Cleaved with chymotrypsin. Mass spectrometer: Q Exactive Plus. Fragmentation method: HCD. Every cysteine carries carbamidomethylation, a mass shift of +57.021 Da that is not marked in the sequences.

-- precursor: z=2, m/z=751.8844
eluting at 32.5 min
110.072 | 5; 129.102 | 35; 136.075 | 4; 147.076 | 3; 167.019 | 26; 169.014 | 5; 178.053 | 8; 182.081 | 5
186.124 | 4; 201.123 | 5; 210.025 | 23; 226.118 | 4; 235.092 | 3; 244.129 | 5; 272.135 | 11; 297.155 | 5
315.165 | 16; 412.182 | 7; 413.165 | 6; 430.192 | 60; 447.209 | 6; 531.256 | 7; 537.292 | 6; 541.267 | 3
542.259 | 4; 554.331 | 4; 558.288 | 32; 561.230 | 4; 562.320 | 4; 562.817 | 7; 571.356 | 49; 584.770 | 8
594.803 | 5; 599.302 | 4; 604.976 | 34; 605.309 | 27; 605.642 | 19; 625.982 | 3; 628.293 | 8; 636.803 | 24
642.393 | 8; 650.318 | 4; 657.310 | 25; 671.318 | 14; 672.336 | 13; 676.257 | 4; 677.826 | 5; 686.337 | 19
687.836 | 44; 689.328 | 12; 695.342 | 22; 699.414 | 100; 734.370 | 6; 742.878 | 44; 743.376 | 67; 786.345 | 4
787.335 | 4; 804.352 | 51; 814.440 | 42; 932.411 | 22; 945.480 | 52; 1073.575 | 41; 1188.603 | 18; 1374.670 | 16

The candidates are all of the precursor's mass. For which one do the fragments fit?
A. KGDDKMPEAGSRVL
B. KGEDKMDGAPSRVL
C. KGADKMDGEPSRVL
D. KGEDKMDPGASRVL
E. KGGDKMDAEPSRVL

B, KGEDKMDGAPSRVL. Matching b and y ions: 5 for A, 20 for B, 7 for C, 17 for D and 7 for E.

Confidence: high, 99%
Marked peaks:
mz,ion
186.12,b2
226.12,int(GAP)
244.13,int(DK)
297.16,b3-H2O
315.17,b3
412.18,b4-H2O
413.17,b4-NH3
430.19,b4
537.29,y10 2+
541.27,b5-NH3
554.33,y5-NH3
558.29,b5
571.36,y5
594.80,y11 2+
628.29,b12-NH3 2+
636.80,b12 2+
642.39,y6
650.32,y12-H2O 2+
671.32,b6-H2O
677.83,b13-NH3 2+
686.34,b13 2+
687.84,y13 2+
689.33,b6
699.41,y7
742.88,parent-H2O 2+
743.38,parent-NH3 2+
786.35,b7-H2O
787.34,b7-NH3
804.35,b7
814.44,y8
932.41,b9
945.48,y9
1073.58,y10
1188.60,y11
1374.67,y13